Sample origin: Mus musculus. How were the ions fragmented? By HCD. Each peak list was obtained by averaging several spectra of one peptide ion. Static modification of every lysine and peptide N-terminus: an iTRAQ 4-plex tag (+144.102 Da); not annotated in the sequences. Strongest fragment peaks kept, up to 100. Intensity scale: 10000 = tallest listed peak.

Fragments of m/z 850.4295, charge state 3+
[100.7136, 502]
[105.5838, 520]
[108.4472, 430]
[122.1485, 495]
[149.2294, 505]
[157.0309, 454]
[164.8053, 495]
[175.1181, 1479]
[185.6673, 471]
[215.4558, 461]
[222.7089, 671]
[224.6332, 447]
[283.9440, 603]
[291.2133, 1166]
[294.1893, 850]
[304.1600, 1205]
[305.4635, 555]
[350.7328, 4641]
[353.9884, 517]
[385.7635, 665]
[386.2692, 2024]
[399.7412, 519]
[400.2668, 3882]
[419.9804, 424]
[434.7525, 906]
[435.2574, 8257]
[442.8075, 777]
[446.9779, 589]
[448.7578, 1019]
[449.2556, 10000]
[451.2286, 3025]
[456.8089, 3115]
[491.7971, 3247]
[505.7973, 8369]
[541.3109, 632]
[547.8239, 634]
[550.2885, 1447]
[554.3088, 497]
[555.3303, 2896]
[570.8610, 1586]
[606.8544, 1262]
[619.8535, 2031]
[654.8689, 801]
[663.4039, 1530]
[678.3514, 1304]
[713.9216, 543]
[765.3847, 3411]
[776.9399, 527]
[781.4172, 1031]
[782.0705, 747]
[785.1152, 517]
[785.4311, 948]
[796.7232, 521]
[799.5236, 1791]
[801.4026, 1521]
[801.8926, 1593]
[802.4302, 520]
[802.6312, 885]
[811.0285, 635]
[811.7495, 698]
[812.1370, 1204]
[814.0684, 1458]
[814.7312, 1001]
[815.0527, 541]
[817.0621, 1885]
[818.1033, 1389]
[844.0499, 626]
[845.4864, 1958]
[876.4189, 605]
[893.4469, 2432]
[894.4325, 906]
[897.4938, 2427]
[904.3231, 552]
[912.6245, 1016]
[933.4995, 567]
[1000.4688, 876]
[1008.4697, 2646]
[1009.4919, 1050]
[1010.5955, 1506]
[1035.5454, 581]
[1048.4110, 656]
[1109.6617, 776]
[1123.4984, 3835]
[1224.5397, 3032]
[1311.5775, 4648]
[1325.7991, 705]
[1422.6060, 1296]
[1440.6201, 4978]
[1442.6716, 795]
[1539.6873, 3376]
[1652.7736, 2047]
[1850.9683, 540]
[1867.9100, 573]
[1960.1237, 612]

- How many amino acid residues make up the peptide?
  It contains 19 residues.

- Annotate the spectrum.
  y1 +R at 175.1181, y2 +E at 304.1600, y3 +F at 451.2286, y4 +V at 550.2885, y5 +Q at 678.3514, y6 +S at 765.3847, y7 +Q at 893.4469, y8 +D at 1008.4697, y9 +D at 1123.4984, y10 +T at 1224.5397, y11 +S at 1311.5775, y12 +E at 1440.6201, y13 +V at 1539.6873, y14 +I at 1652.7736, y15 2+ +V at 876.4189, b5 at 897.4938, b5 2+ at 449.2556, b6 +I at 1010.5955, b6 2+ at 505.7973, b7 +V at 1109.6617, b7 2+ at 555.3303, b8 2+ +E at 619.8535, y12-H2O at 1422.6060, b3-H3PO4 2+ at 294.1893, b4-NH3 at 781.4172, b4-H3PO4 2+ at 350.7328, b5-H3PO4 at 799.5236, b5-H3PO4 2+ at 400.2668, b6-H3PO4 2+ at 456.8089, b8-H3PO4 2+ at 570.8610

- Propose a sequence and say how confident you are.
  KTS(+79.97)LVIVESTDDQSQVFER
Estimated confidence: 0.85
Other possibilities: KT(+79.97)SLVIVESTDDQSQVFER (prob. 0.15)

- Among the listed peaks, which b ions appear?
  b5, b6, b7 and b8.

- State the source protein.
  Ankyrin-2 (Ank2, Q8C8R3), residues 3784 to 3802.

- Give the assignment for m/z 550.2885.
  m/z 550.2885 is assigned as y4, that is, the last 4 residues (VFER), charge 1+.